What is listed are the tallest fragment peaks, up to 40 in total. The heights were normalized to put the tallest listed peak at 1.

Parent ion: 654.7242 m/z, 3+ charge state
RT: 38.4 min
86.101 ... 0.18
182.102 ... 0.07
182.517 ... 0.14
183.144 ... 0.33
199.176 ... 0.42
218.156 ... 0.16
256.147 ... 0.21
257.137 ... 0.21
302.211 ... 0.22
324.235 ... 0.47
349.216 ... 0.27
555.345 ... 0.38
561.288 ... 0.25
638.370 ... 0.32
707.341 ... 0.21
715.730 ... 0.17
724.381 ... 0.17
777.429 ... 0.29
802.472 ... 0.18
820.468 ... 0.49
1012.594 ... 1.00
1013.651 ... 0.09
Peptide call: QLTPANVLIPLLEITQAK
ID confidence: toss-up, 60%
Lower-ranked matches: none of these (toss-up, 40%)
Annotated peaks:
218.156 y2 +AK
802.472 y7
1012.594 y9 +PL
724.381 b7
820.468 b8-NH3

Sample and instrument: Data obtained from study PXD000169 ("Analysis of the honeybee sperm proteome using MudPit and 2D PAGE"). Origin (species): Apis mellifera. Sample details: material: sperm; time: adult male, 2-3 weeks after emergence; method: MudPIT, strong cation exchange then C18, Agilent QTOF. Enzyme: trypsin.